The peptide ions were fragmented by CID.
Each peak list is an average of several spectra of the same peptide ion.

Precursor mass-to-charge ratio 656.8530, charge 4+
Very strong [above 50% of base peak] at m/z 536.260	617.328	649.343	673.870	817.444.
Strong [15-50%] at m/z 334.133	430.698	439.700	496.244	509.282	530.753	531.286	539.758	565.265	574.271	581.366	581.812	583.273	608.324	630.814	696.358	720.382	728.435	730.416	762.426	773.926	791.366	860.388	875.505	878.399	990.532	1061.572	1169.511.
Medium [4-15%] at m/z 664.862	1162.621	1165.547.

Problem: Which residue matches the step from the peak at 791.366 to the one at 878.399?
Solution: A difference of 87.033 is observed; it matches serine (S), residue mass 87.032.

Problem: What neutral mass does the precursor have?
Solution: With 1.00728 as the proton mass, (m/z − 1.00728) × 4 = 2623.383 Da.

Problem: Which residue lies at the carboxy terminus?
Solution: Arginine, symbol R.

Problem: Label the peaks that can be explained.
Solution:
- 536.260: y4
- 649.343: y5 +L
- 762.426: y6 +L
- 875.505: y7 +L
- 990.532: y8 +D
- 1061.572: y9 +A
- 531.286: y9²⁺
- 1162.621: y10 +T
- 581.812: y10²⁺
- 617.328: y11²⁺ +A
- 673.870: y12²⁺ +L
- 730.416: y13²⁺ +L
- 773.926: y14²⁺ +S
- 817.444: y15²⁺ +S
- 791.366: b8
- 878.399: b9 +S
- 439.700: b9²⁺
- 496.244: b10²⁺ +L
- 539.758: b11²⁺ +S
- 1165.547: b12 +S
- 583.273: b12²⁺
- 696.358: b14²⁺ +LL
- 608.324: y11-H2O²⁺
- 664.862: y12-H2O²⁺
- 860.388: b9-H2O
- 430.698: b9-H2O²⁺
- 530.753: b11-H2O²⁺
- 574.271: b12-H2O²⁺
- 630.814: b13-H2O²⁺

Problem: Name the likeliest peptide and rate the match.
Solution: SHLAHSSASLSSLLATADLLLHSHR [98%]

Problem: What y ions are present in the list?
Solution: y4, y5, y6, y7, y8, y9, y10, y11, y12, y13, y14 and y15.

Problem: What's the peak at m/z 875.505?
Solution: mz=875.505; ion=y7; description=the last 7 residues (LLLHSHR), charge 1+

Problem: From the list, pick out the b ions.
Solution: b8, b9, b10, b11, b12 and b14.